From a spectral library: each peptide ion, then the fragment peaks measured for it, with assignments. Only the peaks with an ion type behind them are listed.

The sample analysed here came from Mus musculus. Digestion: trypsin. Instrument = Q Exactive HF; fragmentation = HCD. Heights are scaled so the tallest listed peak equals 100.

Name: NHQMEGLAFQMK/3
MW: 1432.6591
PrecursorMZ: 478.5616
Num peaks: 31
143.1180 21 internal-GL-CO
147.1129 19 y1
157.1337 8 internal-LA-CO
169.0606 8 internal-EG-H2O
171.1130 8 internal-GL
185.1289 7 internal-LA
187.0716 8 internal-EG
235.0826 12 b2-NH3
252.1094 70 b2
260.1067 7 internal-QM
260.1429 7 y2-H2O
276.1342 28 internal-FQ
278.1534 37 y2
347.1705 21 internal-AFQ
362.1581 8 b3-H2O
363.1411 10 b3-NH3
380.1680 78 b3
388.2023 20 y3-H2O
389.1843 30 y3-NH3
406.2109 22 y3
494.1829 10 b4-NH3
511.2094 35 b4
553.2816 76 y4
624.3184 100 y5
640.2486 11 b5
679.2601 7 b6-H2O
680.2469 16 b6-NH3
697.2729 69 b6
737.4045 10 y6
794.4229 26 y7
810.3563 10 b7
Assignment confidence: confident, 99%